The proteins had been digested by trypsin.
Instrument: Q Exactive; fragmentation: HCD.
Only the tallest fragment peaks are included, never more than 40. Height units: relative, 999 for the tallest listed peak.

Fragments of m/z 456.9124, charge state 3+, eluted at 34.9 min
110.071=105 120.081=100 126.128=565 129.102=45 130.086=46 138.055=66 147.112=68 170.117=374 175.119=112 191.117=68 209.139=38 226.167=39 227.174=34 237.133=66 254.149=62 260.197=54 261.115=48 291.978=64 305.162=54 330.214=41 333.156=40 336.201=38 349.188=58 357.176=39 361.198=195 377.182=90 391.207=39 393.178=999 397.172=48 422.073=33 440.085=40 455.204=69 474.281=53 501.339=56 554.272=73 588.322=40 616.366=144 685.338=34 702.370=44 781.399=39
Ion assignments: 361.198 [y2]; 175.119 [y1]; 110.071 [imm. H]; 554.272 [b5]; 455.204 [b4]; 254.149 [b3-CH4SO]; 474.281 [y3]; 702.370 [y5]; 588.322 [y4]; 391.207 [b7++]; 781.399 [b7]; 685.338 [y5-NH3]
Candidate sequences:
1. AM[+15.9949]VHVLNNIWR (prob. 0.99)
Formula: C61H97N19O15S; Calculated monoisotopic mass: 1367.7132 Da; Precursor mass error: +1.6 ppm; Intensity explained: 20%; Backbone bonds with an ion: 7 of 10; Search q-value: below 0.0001; Residues whose order the peaks leave open: A1-H4